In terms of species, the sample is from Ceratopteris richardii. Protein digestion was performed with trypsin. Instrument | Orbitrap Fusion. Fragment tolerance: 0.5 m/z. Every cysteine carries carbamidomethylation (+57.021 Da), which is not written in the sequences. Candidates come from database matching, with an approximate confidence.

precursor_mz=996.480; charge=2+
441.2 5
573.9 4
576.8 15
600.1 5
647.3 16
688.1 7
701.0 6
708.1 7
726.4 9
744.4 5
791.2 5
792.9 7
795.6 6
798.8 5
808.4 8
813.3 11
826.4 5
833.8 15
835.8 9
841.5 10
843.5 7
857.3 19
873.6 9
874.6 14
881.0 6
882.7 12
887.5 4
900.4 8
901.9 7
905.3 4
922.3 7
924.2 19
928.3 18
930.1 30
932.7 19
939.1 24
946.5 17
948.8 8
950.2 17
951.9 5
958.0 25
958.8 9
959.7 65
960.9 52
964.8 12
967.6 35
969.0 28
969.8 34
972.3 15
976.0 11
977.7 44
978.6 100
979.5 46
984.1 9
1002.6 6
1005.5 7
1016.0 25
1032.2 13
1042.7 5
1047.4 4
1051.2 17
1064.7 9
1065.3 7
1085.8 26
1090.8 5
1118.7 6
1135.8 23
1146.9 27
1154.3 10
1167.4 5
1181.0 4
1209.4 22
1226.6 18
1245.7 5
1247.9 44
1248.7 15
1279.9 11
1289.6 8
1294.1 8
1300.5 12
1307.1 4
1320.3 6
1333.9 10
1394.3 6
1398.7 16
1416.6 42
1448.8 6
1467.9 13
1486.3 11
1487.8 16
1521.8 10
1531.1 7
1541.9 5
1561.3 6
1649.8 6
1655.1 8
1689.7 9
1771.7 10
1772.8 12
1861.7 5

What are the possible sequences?
DELLESGLANTTTASADQR
Match confidence: secure, 99%

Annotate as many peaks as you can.
b5 = 600.1 | y6 = 647.3 | b7-H2O = 726.4 | b7 = 744.4 | b8 = 857.3 | y17^2+ = 874.6 | a9 = 900.4 | b9 = 928.3 | y18-H2O^2+ = 930.1 | y18^2+ = 939.1 | y9 = 950.2 | y10-NH3 = 1047.4 | b14-H2O = 1398.7 | b14 = 1416.6 | y15 = 1521.8 | b17 = 1689.7

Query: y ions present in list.
y6, y9, y15, y17 and y18.

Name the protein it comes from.
t-SNARE coiled-coil homology domain-containing protein (KP509_06G059500, A0A8T2UN50), residues 102 to 120.

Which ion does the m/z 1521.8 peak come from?
Identity of m/z 1521.8: y15 - the last 15 residues (ESGLANTTTASADQR), charge 1+.

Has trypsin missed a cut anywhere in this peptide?
The peptide contains none.